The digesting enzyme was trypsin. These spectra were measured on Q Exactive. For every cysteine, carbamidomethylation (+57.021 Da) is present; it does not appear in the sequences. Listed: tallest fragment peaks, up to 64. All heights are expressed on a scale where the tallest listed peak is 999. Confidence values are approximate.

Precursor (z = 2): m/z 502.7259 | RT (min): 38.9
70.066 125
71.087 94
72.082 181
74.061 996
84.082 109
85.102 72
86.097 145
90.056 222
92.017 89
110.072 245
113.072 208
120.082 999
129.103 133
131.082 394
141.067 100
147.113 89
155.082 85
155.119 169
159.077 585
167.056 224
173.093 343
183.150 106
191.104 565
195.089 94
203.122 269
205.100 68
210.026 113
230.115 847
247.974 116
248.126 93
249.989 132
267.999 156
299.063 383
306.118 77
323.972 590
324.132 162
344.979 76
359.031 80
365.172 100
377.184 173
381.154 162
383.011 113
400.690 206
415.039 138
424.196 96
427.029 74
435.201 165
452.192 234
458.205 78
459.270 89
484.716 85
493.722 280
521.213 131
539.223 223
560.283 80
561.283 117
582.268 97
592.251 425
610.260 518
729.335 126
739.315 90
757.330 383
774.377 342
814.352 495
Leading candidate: ADHGASAFGTA [0.99]
Elemental formula: C42H61N13O16; Monoisotopic mass: 1003.4359 Da; Share of listed intensity explained: 62%; Order not shown by the fragments: A1-H3
Peak identities:
70.066 125 ?
71.087 94 ?
72.082 181 ?
74.061 996 imm. T
84.082 109 ?
85.102 72 ?
86.097 145 ?
90.056 222 y1
92.017 89 ?
110.072 245 imm. H
113.072 208 ?
120.082 999 imm. F
129.103 133 ?
131.082 394 ?
141.067 100 ?
147.113 89 ?
155.082 85 ?
155.119 169 ?
159.077 585 a2
167.056 224 ?
173.093 343 y2-H2O
183.150 106 ?
191.104 565 y2
195.089 94 HG internal
203.122 269 ?
205.100 68 FG internal
210.026 113 ?
230.115 847 y3-H2O
247.974 116 ?
248.126 93 y3
249.989 132 ?
267.999 156 ?
299.063 383 ?
306.118 77 b3-H2O
323.972 590 ?
324.132 162 b3
344.979 76 ?
359.031 80 ?
365.172 100 ?
377.184 173 y4-H2O
381.154 162 b4
383.011 113 ?
400.690 206 y9-H2O 2+
415.039 138 ?
424.196 96 a5
427.029 74 ?
435.201 165 ?
452.192 234 b5
458.205 78 b10 2+
459.270 89 ?
484.716 85 ?
493.722 280 parent-H2O 2+
521.213 131 b6-H2O
539.223 223 b6
560.283 80 ?
561.283 117 ?
582.268 97 a7
592.251 425 b7-H2O
610.260 518 b7
729.335 126 a8
739.315 90 b8-H2O
757.330 383 b8
774.377 342 ?
814.352 495 b9